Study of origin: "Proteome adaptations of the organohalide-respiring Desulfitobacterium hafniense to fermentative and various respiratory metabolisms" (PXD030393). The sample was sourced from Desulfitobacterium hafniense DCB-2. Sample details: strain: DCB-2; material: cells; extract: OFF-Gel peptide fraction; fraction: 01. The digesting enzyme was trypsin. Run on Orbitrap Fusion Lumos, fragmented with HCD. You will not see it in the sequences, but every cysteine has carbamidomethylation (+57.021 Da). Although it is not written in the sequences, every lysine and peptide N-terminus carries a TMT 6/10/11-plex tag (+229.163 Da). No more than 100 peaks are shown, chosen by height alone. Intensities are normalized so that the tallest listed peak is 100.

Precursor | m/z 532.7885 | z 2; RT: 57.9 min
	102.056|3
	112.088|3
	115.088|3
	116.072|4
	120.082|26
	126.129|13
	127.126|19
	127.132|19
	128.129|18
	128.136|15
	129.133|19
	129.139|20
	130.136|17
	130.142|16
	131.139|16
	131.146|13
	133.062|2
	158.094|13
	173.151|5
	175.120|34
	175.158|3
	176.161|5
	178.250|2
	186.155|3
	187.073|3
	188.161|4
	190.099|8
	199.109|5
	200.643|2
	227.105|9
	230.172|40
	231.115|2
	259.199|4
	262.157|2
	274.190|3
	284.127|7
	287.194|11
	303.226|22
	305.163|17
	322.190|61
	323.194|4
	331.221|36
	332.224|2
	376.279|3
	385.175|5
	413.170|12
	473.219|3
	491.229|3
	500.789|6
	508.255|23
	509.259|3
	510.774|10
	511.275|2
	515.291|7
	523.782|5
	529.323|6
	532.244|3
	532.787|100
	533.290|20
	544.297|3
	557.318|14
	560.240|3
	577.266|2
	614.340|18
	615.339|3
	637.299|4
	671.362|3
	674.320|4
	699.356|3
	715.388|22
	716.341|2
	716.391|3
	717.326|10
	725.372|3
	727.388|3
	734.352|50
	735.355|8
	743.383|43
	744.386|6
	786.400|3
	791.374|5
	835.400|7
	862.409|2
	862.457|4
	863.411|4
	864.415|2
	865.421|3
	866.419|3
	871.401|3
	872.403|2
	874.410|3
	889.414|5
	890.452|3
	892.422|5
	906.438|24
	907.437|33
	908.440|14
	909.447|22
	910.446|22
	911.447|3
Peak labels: 102.056 -> immonium E | 112.088 -> immonium R-NH3 | 120.082 -> immonium F | 126.129 -> tag reporter | 127.126 -> tag reporter | 127.132 -> tag reporter | 128.129 -> tag reporter | 128.136 -> tag reporter | 129.133 -> tag reporter | 129.139 -> tag reporter | 130.136 -> tag reporter | 130.142 -> tag reporter | 131.139 -> tag reporter | 131.146 -> tag reporter | 158.094 -> y1-NH3 | 175.120 -> y1 | 187.073 -> int(EG) | 199.109 -> int(PE-CO) | 227.105 -> int(PE) | 230.172 -> whole tag | 284.127 -> int(PEG) | 303.226 -> a1 | 305.163 -> y2-NH3 | 322.190 -> y2 | 323.194 -> y2 M+1 | 331.221 -> b1 | 332.224 -> b1 M+1 | 413.170 -> int(PEGE) | 491.229 -> y4-NH3 | 508.255 -> y4 | 509.259 -> y4 M+1 | 523.782 -> parent-H2O++ | 529.323 -> a3 | 532.787 -> parent++ | 533.290 -> parent++ M+1 | 557.318 -> b3 | 560.240 -> int(PEGEF) | 614.340 -> b4 | 615.339 -> b4 M+1 | 637.299 -> y5 | 715.388 -> a5 | 716.341 -> y6-H2O | 716.391 -> a5 M+1 | 717.326 -> y6-NH3 | 725.372 -> b5-H2O | 734.352 -> y6 | 735.355 -> y6 M+1 | 743.383 -> b5 | 744.386 -> b5 M+1 | 862.457 -> a6 | 890.452 -> b6
Top candidate: TPEGEFR
Estimated confidence: confident, 99%
Mods: only the fixed ones; Formula: C44[13C]4H74N11[15N]O15; Monoisotopic mass: 1063.5501 Da; Explained intensity: 75%; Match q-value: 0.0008; Source protein: Putative septation protein SpoVG (spoVG, B8FY54); Residues: 52-58; Protein's organism: Desulfitobacterium hafniense; Neutral mass: 1063.562 Da; Residues the ladder does not order: none